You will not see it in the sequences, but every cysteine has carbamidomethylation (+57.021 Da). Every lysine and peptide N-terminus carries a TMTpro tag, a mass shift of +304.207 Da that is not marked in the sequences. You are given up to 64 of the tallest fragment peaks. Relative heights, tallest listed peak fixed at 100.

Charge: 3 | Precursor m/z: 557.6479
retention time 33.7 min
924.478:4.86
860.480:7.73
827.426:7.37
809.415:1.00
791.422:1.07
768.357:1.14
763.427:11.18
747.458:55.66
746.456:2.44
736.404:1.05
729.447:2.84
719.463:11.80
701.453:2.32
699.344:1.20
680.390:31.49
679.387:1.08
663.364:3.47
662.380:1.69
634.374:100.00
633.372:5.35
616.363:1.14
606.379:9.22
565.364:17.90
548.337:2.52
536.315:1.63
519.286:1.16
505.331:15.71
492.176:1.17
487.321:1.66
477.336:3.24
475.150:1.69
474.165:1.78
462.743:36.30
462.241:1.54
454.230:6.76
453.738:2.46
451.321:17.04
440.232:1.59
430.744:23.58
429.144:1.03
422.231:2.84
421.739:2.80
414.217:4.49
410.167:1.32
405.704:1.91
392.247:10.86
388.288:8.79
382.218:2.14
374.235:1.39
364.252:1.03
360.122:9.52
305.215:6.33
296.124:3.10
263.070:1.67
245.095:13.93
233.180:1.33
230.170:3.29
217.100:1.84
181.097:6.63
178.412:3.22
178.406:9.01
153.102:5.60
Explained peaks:
451.321  y1
565.364  y2
680.390  y3
827.426  y4
414.217  y4++
924.478  y5
462.743  y5++
519.286  y6++
392.247  b1
505.331  b2
634.374  b3
747.458  b4
548.337  y2-NH3
662.380  y3-H2O
663.364  y3-NH3
763.427  y4-CH4SO
809.415  y4-H2O
382.218  y4-CH4SO++
405.704  y4-NH3++
860.480  y5-CH4SO
430.744  y5-CH4SO++
453.738  y5-H2O++
454.230  y5-NH3++
487.321  b2-H2O
616.363  b3-H2O
729.447  b4-H2O
364.252  a1
477.336  a2
606.379  a3
719.463  a4
536.315  parent-CH4SO+++
217.100  PM(ox)-CO internal
245.095  PM(ox) internal
263.070  M(ox)D internal
360.122  PM(ox)D internal
474.165  PM(ox)DN internal
305.215  tag ion
Proposed sequence: SIELPM(ox)DNK
Probability: 0.99
Mods: oxidation on M6
Elemental formula: C60[13C]14H125N13[15N]4O23S
Precursor mass error: +0.8 ppm
Share of listed intensity explained: 86%
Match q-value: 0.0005
Source protein: Heterogeneous nuclear ribonucleoprotein D0 (HNRNPD, Q14103)
Observed mass: 1669.922 Da

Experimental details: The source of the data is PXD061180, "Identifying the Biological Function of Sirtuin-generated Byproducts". Sample: Homo sapiens. Sample conditions: strain: HCT116; material: cell lysate; extract: soluble fraction after 48-58 °C heat gradient; multiplexed treatments: water control, O-acetyl-ADP-ribose, ADP-ribose, nicotinamide, NAD, AMP (1 mM each). Cleaved with trypsin. These are HCD spectra acquired on Orbitrap Fusion Lumos.